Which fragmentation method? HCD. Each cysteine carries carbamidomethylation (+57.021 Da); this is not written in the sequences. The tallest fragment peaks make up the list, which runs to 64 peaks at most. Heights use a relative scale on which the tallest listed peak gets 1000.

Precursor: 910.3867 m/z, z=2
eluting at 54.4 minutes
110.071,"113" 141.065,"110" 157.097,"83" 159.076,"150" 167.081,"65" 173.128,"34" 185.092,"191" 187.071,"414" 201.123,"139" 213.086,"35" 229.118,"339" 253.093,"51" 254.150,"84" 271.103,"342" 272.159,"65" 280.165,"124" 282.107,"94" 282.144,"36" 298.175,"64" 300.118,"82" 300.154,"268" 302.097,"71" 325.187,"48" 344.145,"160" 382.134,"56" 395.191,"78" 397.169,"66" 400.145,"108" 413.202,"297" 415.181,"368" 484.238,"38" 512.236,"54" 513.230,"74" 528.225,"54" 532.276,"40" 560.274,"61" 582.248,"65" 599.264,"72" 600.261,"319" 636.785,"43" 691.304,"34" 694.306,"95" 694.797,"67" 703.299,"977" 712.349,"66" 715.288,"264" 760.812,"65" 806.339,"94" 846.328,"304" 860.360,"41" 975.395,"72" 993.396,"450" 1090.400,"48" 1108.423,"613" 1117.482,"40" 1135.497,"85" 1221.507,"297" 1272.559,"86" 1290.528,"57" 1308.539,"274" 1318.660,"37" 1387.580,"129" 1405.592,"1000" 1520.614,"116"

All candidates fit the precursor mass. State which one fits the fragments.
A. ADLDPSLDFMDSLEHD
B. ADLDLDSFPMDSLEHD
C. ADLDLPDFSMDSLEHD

A (ADLDPSLDFMDSLEHD).

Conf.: very high
Annotation:
110.071 → Imm-H
157.097 → int PS-CO
159.076 → a_2
167.081 → int PS-H2O
173.128 → int SL-CO
185.092 → int PS
187.071 → b_2
201.123 → int SL
213.086 → int DP
229.118 → int DL
253.093 → y_2-H2O
271.103 → y_2
272.159 → a_3
280.165 → int PSL-H2O
282.107 → int DPS-H2O
282.144 → b_3-H2O
298.175 → int PSL
300.118 → int DPS
300.154 → b_3
344.145 → int DLD
382.134 → y_3-H2O
397.169 → b_4-H2O
400.145 → y_3
413.202 → int LDPS
415.181 → b_4
484.238 → a_5
512.236 → b_5
513.230 → y_4
560.274 → int PSLDF
582.248 → y_5-H2O
599.264 → b_6
600.261 → y_5
703.299 → y_12^2+
712.349 → b_7
715.288 → y_6
760.812 → y_13^2+
846.328 → y_7
993.396 → y_8
1108.423 → y_9
1221.507 → y_10
1290.528 → y_11-H2O
1308.539 → y_11
1387.580 → y_12-H2O
1405.592 → y_12
1520.614 → y_13